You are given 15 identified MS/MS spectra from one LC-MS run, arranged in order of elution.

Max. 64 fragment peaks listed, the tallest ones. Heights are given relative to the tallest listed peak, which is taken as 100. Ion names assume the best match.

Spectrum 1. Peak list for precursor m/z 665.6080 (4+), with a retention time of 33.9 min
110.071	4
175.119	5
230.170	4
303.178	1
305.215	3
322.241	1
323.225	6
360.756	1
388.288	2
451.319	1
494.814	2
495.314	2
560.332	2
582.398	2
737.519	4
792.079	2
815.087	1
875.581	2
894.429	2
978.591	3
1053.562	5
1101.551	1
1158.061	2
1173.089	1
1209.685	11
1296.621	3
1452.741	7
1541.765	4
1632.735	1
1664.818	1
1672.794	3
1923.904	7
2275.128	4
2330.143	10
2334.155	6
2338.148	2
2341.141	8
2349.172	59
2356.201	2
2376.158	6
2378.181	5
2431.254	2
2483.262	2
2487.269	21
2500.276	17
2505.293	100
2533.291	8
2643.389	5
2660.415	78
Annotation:
| m/z | ion |
|---|---|
| 175.119 | y1 |
| 360.756 | y3++ |
| 978.591 | y5 |
| 737.519 | b1 |
| 494.814 | b3++ |
| 560.332 | b4++ |
| 110.071 | H immonium |
| 305.215 | intact tag |
| 495.314 | b3++ M+1 |
Ranking:
* (tmtpro)-K(tmtpro)HNMC(cam)GDTEEEK(tmtpro)IR (90%)
Elemental formula: C93[13C]21H190N26[15N]6O35S2
Source protein: Glutathione S-transferase Mu 5 (Gstm5, Q9Z1B2)
Location: 87-100
Residues whose order the peaks leave open: H2-N3, C5-E9, K12-I13

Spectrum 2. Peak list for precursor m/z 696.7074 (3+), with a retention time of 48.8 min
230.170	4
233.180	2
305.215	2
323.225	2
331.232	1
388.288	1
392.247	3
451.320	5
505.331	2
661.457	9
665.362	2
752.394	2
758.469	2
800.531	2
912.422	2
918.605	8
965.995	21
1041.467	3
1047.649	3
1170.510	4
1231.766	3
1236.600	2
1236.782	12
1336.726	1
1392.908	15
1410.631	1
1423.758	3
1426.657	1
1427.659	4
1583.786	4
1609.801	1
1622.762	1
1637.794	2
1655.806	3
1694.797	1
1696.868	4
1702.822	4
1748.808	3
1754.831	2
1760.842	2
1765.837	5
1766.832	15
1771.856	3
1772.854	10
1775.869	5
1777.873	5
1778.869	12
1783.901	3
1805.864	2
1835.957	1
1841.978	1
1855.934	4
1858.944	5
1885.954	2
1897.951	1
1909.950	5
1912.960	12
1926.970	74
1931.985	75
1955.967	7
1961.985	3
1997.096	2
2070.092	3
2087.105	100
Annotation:
| m/z | ion |
|---|---|
| 1047.649 | y5 |
| 1336.726 | y7 |
| 1583.786 | y9 |
| 505.331 | b2 |
| 752.394 | b4 |
| 912.422 | b5 |
| 1041.467 | b6 |
| 305.215 | intact tag |
Ranking:
* (tmtpro)-ISSC(cam)C(cam)EFK(tmtpro)HRR (85%)
Elemental formula: C76[13C]14H148N24[15N]4O24S2
Residues whose order the peaks leave open: I1-S2, S3-C4, F7-R11

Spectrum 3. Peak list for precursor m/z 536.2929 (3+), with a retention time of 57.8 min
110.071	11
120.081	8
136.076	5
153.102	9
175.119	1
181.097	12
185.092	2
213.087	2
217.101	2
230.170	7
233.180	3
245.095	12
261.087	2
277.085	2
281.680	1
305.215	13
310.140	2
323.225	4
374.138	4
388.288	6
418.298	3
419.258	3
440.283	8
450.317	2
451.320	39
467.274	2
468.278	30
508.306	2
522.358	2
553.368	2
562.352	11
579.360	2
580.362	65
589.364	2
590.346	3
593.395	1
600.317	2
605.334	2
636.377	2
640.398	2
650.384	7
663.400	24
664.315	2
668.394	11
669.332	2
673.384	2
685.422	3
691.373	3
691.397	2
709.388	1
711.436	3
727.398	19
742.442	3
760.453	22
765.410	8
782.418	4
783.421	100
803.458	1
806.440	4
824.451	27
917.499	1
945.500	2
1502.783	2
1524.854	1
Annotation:
| m/z | ion |
|---|---|
| 451.320 | y1 |
| 580.362 | y2 |
| 727.398 | y3 |
| 824.451 | y4 |
| 468.278 | b1 |
| 668.394 | b3 |
| 783.421 | b4 |
| 562.352 | y2-H2O |
| 281.680 | y2-H2O++ |
| 663.400 | y3-CH4SO |
| 709.388 | y3-H2O |
| 760.453 | y4-CH4SO |
| 806.440 | y4-H2O |
| 650.384 | b3-H2O |
| 765.410 | b4-H2O |
| 440.283 | a1 |
| 553.368 | a2 |
| 640.398 | a3 |
| 185.092 | int. DP-CO |
| 213.087 | int. DP |
| 217.101 | int. PM(ox)-CO |
| 245.095 | int. PM(ox) |
| 277.085 | int. M(ox)E |
| 374.138 | int. PM(ox)E |
| 136.076 | Y immonium |
| 305.215 | intact tag |
Ranking:
* (tmtpro)-YLSDPM(ox)EK(tmtpro) (99%)
Elemental formula: C59[13C]14H117N11[15N]4O22S
Source protein: Synaptoporin (Synpr, P22831)
Location: 210-217
Residues whose order the peaks leave open: L2-S3

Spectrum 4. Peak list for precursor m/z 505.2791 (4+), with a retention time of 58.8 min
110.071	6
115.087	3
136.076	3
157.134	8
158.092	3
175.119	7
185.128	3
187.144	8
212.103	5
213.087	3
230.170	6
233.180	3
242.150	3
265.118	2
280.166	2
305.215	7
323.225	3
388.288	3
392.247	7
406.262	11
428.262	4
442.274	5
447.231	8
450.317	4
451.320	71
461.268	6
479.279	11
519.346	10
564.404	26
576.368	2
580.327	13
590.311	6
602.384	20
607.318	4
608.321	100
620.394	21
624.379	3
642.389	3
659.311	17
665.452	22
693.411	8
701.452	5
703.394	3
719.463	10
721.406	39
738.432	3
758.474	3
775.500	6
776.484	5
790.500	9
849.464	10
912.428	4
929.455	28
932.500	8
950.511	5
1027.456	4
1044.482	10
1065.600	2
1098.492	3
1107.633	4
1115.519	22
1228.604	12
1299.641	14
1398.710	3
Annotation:
| m/z | ion |
|---|---|
| 175.119 | y1 |
| 447.231 | y4 |
| 659.311 | y6 |
| 929.455 | y9 |
| 1044.482 | y10 |
| 1115.519 | y11 |
| 1228.604 | y12 |
| 1299.641 | y13 |
| 1398.710 | y14 |
| 406.262 | b1 |
| 519.346 | b2 |
| 620.394 | b3 |
| 719.463 | b4 |
| 790.500 | b5 |
| 158.092 | y1-NH3 |
| 912.428 | y9-NH3 |
| 1027.456 | y10-NH3 |
| 1098.492 | y11-NH3 |
| 602.384 | b3-H2O |
| 701.452 | b4-H2O |
| 305.215 | intact tag |
Ranking:
* (tmtpro)-TITVALADGGRPDNTGR (99%)
Elemental formula: C78[13C]7H145N25[15N]2O29
Source protein: Alanine--tRNA ligase, cytoplasmic (Aars1, P50475)
Location: 304-320
Residues whose order the peaks leave open: G9-R11, P12-D13, N14-G16

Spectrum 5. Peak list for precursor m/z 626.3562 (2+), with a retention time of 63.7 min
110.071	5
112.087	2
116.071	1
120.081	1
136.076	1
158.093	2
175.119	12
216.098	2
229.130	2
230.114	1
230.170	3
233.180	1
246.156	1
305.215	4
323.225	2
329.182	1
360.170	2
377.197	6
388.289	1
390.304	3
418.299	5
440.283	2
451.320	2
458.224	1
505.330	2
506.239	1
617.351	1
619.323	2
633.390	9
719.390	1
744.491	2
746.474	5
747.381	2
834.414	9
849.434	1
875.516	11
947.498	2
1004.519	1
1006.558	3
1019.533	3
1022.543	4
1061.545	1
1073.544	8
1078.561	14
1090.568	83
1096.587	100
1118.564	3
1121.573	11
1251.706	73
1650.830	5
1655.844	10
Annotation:
| m/z | ion |
|---|---|
| 175.119 | y1 |
| 246.156 | y2 |
| 377.197 | y3 |
| 506.239 | y4 |
| 619.323 | y5 |
| 747.381 | y6 |
| 834.414 | y7 |
| 418.299 | b1 |
| 505.330 | b2 |
| 633.390 | b3 |
| 746.474 | b4 |
| 875.516 | b5 |
| 1006.558 | b6 |
| 158.093 | y1-NH3 |
| 229.130 | y2-NH3 |
| 360.170 | y3-NH3 |
| 390.304 | a1 |
| 617.351 | parent-H2O++ |
| 1251.706 | parent |
| 112.087 | R-NH3 immonium |
| 305.215 | intact tag |
Ranking:
* (tmtpro)-ISQLEMAR (99%)
Elemental formula: C47[13C]7H95N13[15N]2O16S
Source protein: Moesin, isoform CRA_a (Msn, A6IQ37)
Location: 428-435
Residues whose order the peaks leave open: none

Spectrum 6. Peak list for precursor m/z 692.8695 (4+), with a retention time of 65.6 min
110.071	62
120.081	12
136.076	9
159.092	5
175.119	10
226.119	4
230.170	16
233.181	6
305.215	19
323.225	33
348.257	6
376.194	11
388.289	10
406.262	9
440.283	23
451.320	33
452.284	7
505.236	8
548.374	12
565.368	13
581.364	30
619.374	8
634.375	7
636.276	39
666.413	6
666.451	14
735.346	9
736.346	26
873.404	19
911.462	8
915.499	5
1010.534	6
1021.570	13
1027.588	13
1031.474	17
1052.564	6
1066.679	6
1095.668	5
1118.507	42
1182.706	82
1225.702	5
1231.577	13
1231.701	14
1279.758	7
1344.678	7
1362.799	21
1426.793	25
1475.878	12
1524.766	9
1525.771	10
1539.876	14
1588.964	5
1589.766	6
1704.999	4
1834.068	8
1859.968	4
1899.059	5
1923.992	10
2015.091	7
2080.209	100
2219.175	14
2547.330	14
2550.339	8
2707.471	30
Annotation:
| m/z | ion |
|---|---|
| 175.119 | y1 |
| 376.194 | y4 |
| 505.236 | y5 |
| 636.276 | y6 |
| 735.346 | y7 |
| 406.262 | b1 |
| 634.375 | b3 |
| 1066.679 | b4 |
| 110.071 | H immonium |
| 305.215 | intact tag |
Ranking:
* (tmtpro)-TLDK(tmtpro)DPM(ox)LLSGTHVMEGSGR (90%)
Elemental formula: C105[13C]14H200N28[15N]4O38S2
Residues whose order the peaks leave open: L2-D3, D5-H13, G17-G19

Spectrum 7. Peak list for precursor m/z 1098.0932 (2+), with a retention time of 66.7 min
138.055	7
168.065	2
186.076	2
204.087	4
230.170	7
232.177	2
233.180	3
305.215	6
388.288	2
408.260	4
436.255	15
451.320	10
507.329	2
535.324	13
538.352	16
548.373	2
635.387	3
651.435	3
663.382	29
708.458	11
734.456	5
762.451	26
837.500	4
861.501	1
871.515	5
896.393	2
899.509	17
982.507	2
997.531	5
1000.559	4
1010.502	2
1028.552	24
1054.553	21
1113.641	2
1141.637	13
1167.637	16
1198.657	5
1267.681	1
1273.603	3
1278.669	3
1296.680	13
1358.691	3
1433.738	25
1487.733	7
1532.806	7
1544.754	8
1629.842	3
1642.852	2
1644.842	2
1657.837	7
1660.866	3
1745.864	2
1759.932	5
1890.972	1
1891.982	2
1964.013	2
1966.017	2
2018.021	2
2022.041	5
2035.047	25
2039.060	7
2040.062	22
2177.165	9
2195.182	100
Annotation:
| m/z | ion |
|---|---|
| 451.320 | y1 |
| 538.352 | y2 |
| 651.435 | y3 |
| 708.458 | y4 |
| 837.500 | y5 |
| 997.531 | y6 |
| 1054.553 | y7 |
| 1167.637 | y8 |
| 1296.680 | y9 |
| 1433.738 | y10 |
| 1532.806 | y11 |
| 1660.866 | y12 |
| 1759.932 | y13 |
| 436.255 | b1 |
| 535.324 | b2 |
| 663.382 | b3 |
| 762.451 | b4 |
| 899.509 | b5 |
| 1028.552 | b6 |
| 1141.637 | b7 |
| 1198.657 | b8 |
| 1358.691 | b9 |
| 1487.733 | b10 |
| 1544.754 | b11 |
| 1657.837 | b12 |
| 1278.669 | y9-H2O |
| 1642.852 | y12-H2O |
| 408.260 | a1 |
| 507.329 | a2 |
| 635.387 | a3 |
| 734.456 | a4 |
| 871.515 | a5 |
| 1000.559 | a6 |
| 1113.641 | a7 |
| 1629.842 | a12 |
| 2195.182 | parent |
| 305.215 | intact tag |
Ranking:
* (tmtpro)-MVQVHELGC(cam)EGISK(tmtpro) (99%)
Elemental formula: C82[13C]14H161N21[15N]4O28S2
Source protein: Protein transport protein SEC23 (Sec23a, F7F6X6)
Location: 172-185
Residues whose order the peaks leave open: none

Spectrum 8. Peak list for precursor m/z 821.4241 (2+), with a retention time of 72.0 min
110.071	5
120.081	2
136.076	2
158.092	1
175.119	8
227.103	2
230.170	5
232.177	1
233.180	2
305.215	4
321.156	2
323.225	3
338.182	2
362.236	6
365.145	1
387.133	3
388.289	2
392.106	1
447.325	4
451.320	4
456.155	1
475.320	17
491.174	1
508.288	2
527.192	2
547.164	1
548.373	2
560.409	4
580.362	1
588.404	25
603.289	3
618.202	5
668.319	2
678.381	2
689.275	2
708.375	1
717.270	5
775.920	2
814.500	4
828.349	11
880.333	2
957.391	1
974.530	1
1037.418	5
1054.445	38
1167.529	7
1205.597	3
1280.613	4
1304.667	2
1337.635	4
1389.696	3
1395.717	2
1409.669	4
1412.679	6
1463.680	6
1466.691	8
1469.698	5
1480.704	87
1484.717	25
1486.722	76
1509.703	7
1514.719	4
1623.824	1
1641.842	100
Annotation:
| m/z | ion |
|---|---|
| 175.119 | y1 |
| 338.182 | y2 |
| 508.288 | y4 |
| 668.319 | y5 |
| 828.349 | y6 |
| 957.391 | y7 |
| 1054.445 | y8 |
| 1167.529 | y9 |
| 1280.613 | y10 |
| 362.236 | b1 |
| 475.320 | b2 |
| 588.404 | b3 |
| 814.500 | b5 |
| 974.530 | b6 |
| 1205.597 | b8 |
| 1304.667 | b9 |
| 158.092 | y1-NH3 |
| 321.156 | y2-NH3 |
| 1037.418 | y8-NH3 |
| 447.325 | a2 |
| 560.409 | a3 |
| 1641.842 | parent |
| 387.133 | int. PEC(cam) |
| 392.106 | int. C(cam)C(cam)A |
| 491.174 | int. C(cam)C(cam)AV |
| 547.164 | int. PEC(cam)C(cam) |
| 618.202 | int. PEC(cam)C(cam)A |
| 717.270 | int. PEC(cam)C(cam)AV |
| 136.076 | Y immonium |
| 305.215 | intact tag |
Ranking:
* (tmtpro)-GLIPEC(cam)C(cam)AVYR (99%)
Elemental formula: C65[13C]7H117N17[15N]2O20S2
Source protein: non-specific serine/threonine protein kinase (Braf, A0ABK0LDY4)
Location: 205-215
Residues whose order the peaks leave open: none

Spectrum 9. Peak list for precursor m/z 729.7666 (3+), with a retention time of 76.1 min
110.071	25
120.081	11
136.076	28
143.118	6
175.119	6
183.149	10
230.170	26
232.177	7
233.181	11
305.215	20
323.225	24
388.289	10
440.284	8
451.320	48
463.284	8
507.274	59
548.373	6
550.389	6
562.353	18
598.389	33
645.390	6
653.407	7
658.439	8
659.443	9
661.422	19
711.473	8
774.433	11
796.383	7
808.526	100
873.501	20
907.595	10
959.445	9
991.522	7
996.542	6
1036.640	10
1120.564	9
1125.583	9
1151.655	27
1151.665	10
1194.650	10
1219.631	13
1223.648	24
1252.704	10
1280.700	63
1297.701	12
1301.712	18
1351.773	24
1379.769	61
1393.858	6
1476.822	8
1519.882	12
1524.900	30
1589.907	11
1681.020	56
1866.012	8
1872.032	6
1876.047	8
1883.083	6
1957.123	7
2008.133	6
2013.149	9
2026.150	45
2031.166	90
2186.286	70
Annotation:
| m/z | ion |
|---|---|
| 451.320 | y1 |
| 598.389 | y2 |
| 711.473 | y3 |
| 808.526 | y4 |
| 907.595 | y5 |
| 1151.665 | y7 |
| 1681.020 | y9 |
| 507.274 | b2 |
| 1036.640 | b4 |
| 1151.655 | b5 |
| 1280.700 | b6 |
| 1379.769 | b7 |
| 1476.822 | b8 |
| 1589.907 | b9 |
| 1252.704 | a6 |
| 1351.773 | a7 |
| 645.390 | int. DPK(tmtpro) |
| 774.433 | int. PK(tmtpro)DE |
| 873.501 | int. PK(tmtpro)DEV |
| 120.081 | F immonium |
| 305.215 | intact tag |
Ranking:
* (tmtpro)-SDPK(tmtpro)DEVPIFK(tmtpro) (99%)
Elemental formula: C82[13C]21H166N16[15N]6O28
Source protein: RING-type E3 ubiquitin transferase (Dzip3, D4A1V8)
Location: 378-388
Residues whose order the peaks leave open: S1-D2, P3-K4

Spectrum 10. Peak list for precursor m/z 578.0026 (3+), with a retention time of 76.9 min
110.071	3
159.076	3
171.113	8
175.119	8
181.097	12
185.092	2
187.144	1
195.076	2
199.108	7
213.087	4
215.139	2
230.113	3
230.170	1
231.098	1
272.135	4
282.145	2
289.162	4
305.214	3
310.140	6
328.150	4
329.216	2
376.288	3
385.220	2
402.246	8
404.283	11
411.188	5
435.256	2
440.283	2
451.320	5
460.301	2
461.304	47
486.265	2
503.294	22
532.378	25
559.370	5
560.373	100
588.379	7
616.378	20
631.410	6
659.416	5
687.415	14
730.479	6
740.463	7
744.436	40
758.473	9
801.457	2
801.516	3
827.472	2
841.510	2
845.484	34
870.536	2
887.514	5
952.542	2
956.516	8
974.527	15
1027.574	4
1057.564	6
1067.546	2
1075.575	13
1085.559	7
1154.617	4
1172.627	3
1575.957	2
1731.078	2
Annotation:
| m/z | ion |
|---|---|
| 175.119 | y1 |
| 289.162 | y2 |
| 402.246 | y3 |
| 503.294 | y4 |
| 616.378 | y5 |
| 687.415 | y6 |
| 744.436 | y7 |
| 845.484 | y8 |
| 974.527 | y9 |
| 1075.575 | y10 |
| 1172.627 | y11 |
| 404.283 | b1 |
| 461.304 | b2 |
| 560.373 | b3 |
| 758.473 | b5 |
| 887.514 | b6 |
| 272.135 | y2-NH3 |
| 385.220 | y3-NH3 |
| 486.265 | y4-NH3 |
| 827.472 | y8-H2O |
| 956.516 | y9-H2O |
| 1057.564 | y10-H2O |
| 1154.617 | y11-H2O |
| 740.463 | b5-H2O |
| 1027.574 | b8-H2O |
| 376.288 | a1 |
| 532.378 | a3 |
| 730.479 | a5 |
| 159.076 | int. TG |
| 171.113 | int. PT-CO |
| 181.097 | int. PT-H2O |
| 187.144 | int. LT-CO |
| 199.108 | int. PT |
| 213.087 | int. TE-H2O |
| 215.139 | int. LT |
| 230.113 | int. TGA |
| 231.098 | int. TE |
| 310.140 | int. PTE-H2O |
| 328.150 | int. PTE |
| 305.214 | intact tag |
Ranking:
* (tmtpro)-VGVPTETGALTLNR (99%)
Elemental formula: C69[13C]7H131N19[15N]2O24
Source protein: 3-ketoacyl-CoA thiolase, mitochondrial (Acaa2, P13437)
Location: 77-90
Residues whose order the peaks leave open: none

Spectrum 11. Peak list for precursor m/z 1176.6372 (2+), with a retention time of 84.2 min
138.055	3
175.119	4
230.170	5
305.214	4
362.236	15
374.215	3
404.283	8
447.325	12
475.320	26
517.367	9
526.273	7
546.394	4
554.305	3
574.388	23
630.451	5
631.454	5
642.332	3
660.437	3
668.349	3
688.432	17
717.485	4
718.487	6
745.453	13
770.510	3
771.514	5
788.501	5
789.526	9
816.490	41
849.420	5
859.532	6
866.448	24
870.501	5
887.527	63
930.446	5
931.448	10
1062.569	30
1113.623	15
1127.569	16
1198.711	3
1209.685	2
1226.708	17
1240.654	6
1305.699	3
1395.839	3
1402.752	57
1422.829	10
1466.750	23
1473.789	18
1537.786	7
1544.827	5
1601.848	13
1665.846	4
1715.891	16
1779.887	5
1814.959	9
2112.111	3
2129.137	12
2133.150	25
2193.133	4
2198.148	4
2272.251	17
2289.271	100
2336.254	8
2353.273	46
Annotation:
| m/z | ion |
|---|---|
| 175.119 | y1 |
| 374.215 | y4 |
| 930.446 | y10 |
| 362.236 | b1 |
| 475.320 | b2 |
| 574.388 | b3 |
| 688.432 | b4 |
| 745.453 | b5 |
| 816.490 | b6 |
| 887.527 | b7 |
| 1113.623 | b9 |
| 1226.708 | b10 |
| 1422.829 | b12 |
| 554.305 | y6-CH4SO |
| 668.349 | y8-CH4SO |
| 866.448 | y10-CH4SO |
| 1062.569 | y12-CH4SO |
| 870.501 | b7-NH3 |
| 1209.685 | b10-NH3 |
| 447.325 | a2 |
| 546.394 | a3 |
| 660.437 | a4 |
| 859.532 | a7 |
| 1198.711 | a10 |
| 305.214 | intact tag |
Ranking:
* (tmtpro)-GIVNGAAPELPVPTGGPM(ox)AGAR (99%)
Elemental formula: C96[13C]7H171N27[15N]2O31S
Source protein: V-type proton ATPase subunit B, brain isoform (Atp6v1b2, P62815)
Location: 8-29
Residues whose order the peaks leave open: P8-E9, P11-V12, P13-M18, A19-A21

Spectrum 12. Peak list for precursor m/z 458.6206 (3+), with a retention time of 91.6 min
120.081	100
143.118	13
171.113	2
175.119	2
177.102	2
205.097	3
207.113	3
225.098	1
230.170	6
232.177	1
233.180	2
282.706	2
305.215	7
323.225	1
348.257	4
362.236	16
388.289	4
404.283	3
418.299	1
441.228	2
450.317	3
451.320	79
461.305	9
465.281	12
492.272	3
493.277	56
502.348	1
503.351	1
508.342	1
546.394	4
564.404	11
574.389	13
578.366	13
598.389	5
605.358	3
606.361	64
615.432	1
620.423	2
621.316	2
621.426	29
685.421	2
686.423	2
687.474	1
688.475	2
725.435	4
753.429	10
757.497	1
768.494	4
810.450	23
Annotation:
| m/z | ion |
|---|---|
| 451.320 | y1 |
| 564.404 | y2 |
| 282.706 | y2++ |
| 621.426 | y3 |
| 768.494 | y4 |
| 362.236 | b1 |
| 493.277 | b2 |
| 606.361 | b3 |
| 753.429 | b4 |
| 810.450 | b5 |
| 546.394 | y2-H2O |
| 465.281 | a2 |
| 578.366 | a3 |
| 725.435 | a4 |
| 143.118 | int. GL-CO |
| 171.113 | int. GL |
| 177.102 | int. FG-CO |
| 205.097 | int. FG |
| 120.081 | F immonium |
| 305.215 | intact tag |
Ranking:
* (tmtpro)-GMLFGLK(tmtpro) (99%)
Elemental formula: C52[13C]14H110N10[15N]4O14S
Source protein: Kinase suppressor of ras 2 (Ksr2, M0RBD3)
Location: 431-437
Residues whose order the peaks leave open: none

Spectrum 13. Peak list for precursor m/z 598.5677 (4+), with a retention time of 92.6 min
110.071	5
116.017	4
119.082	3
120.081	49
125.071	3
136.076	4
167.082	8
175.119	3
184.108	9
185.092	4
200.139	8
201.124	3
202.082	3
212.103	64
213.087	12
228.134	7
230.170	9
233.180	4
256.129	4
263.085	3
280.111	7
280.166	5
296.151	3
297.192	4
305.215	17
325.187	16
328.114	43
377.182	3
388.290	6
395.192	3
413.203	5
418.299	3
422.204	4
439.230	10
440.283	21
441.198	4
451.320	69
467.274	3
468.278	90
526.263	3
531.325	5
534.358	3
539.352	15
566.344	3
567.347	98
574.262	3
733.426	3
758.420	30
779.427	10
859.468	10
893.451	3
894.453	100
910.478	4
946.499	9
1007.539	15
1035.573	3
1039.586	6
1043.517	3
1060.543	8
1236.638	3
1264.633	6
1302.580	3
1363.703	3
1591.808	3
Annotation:
| m/z | ion |
|---|---|
| 451.320 | y1 |
| 758.420 | y3 |
| 859.468 | y4 |
| 946.499 | y5 |
| 1060.543 | y6 |
| 468.278 | b1 |
| 567.347 | b2 |
| 779.427 | b4 |
| 894.453 | b5 |
| 1007.539 | b6 |
| 1043.517 | y6-NH3 |
| 440.283 | a1 |
| 539.352 | a2 |
| 184.108 | int. PN-CO |
| 185.092 | int. PD-CO |
| 200.139 | int. NI-CO |
| 202.082 | int. NS |
| 212.103 | int. PN |
| 213.087 | int. PD |
| 228.134 | int. NI |
| 325.187 | int. IPN |
| 328.114 | int. PDD |
| 439.230 | int. PNIN |
| 441.198 | int. PDDI |
| 526.263 | int. PNINS |
| 120.081 | F immonium |
| 136.076 | Y immonium |
| 305.215 | intact tag |
Ranking:
* (tmtpro)-YVPDDIPNINSTC(cam)FK(tmtpro) (99%)
Elemental formula: C95[13C]14H169N21[15N]4O32S
Residues whose order the peaks leave open: P3-D4, P7-I9, C13-F14

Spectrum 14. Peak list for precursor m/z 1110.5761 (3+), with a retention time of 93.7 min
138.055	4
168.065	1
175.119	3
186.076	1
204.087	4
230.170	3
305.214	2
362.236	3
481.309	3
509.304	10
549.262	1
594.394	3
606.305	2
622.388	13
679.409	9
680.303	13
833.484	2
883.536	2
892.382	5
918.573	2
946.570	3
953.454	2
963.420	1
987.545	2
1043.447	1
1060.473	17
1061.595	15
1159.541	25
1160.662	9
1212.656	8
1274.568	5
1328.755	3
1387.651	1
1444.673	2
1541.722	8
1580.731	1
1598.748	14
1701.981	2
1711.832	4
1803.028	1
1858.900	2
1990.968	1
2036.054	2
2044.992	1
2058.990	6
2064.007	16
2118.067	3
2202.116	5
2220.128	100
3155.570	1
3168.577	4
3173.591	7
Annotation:
| m/z | ion |
|---|---|
| 175.119 | y1 |
| 987.545 | y8 |
| 1212.656 | y10 |
| 1701.981 | y12 |
| 1803.028 | y13 |
| 606.305 | b3 |
| 953.454 | b6 |
| 2118.067 | b14 |
| 305.214 | intact tag |
Ranking:
* (tmtpro)-EGDAFELTC(cam)EATGK(tmtpro)PQPVMVTWVR (90%)
Elemental formula: C135[13C]14H235N33[15N]4O44S2
Source protein: Cell adhesion molecule 1 (Cadm1, Q6AYP5)
Location: 262-285
Residues whose order the peaks leave open: E1-D3, A4-E6, L7-A11, G13-K14, P15-Q16, P17-V23

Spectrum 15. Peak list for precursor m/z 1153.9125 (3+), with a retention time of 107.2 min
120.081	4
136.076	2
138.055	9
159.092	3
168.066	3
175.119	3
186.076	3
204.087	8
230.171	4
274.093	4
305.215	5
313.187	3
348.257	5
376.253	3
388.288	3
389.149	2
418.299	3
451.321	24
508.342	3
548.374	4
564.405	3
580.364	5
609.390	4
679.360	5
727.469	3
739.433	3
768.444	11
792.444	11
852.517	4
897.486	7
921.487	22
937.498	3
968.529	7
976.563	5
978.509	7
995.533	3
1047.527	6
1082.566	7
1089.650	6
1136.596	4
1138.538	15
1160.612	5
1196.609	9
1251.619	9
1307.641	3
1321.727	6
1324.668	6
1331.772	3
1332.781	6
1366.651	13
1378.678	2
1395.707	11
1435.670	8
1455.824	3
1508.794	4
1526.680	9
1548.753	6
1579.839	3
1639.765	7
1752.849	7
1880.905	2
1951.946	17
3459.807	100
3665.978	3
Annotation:
| m/z | ion |
|---|---|
| 451.321 | y1 |
| 580.364 | y2 |
| 768.444 | y4 |
| 897.486 | y5 |
| 968.529 | y6 |
| 1082.566 | y7 |
| 1196.609 | y8 |
| 1324.668 | y9 |
| 1395.707 | y10 |
| 1508.794 | y11 |
| 1579.839 | y12 |
| 679.360 | b4 |
| 792.444 | b5 |
| 921.487 | b6 |
| 978.509 | b7 |
| 1138.538 | b8 |
| 1251.619 | b9 |
| 1366.651 | b10 |
| 1526.680 | b11 |
| 1639.765 | b12 |
| 1752.849 | b13 |
| 1880.905 | b14 |
| 1951.946 | b15 |
| 1307.641 | y9-NH3 |
| 1378.678 | y10-NH3 |
| 313.187 | int. LQA |
| 389.149 | int. C(cam)LD |
| 305.215 | intact tag |
Ranking:
* (tmtpro)-TEGSLEGC(cam)LDC(cam)LLQALAQNNAETSEK(tmtpro) (99%)
Elemental formula: C131[13C]14H241N35[15N]4O53S2
Source protein: Rap1 GTPase-GDP dissociation stimulator 1 (Rap1gds1, A0A0G2K1D2)
Location: 19-44
Residues whose order the peaks leave open: T1-S4, T23-S24

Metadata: The biological source of the sample is Rattus norvegicus. Experimental condition: material: hippocampus; time: young adult (8 weeks old at start); tmt mix: ethanol gavage and water gavage rats; fraction: 3. The protein sample was treated with trypsin for digestion. Spectra from Q Exactive HF.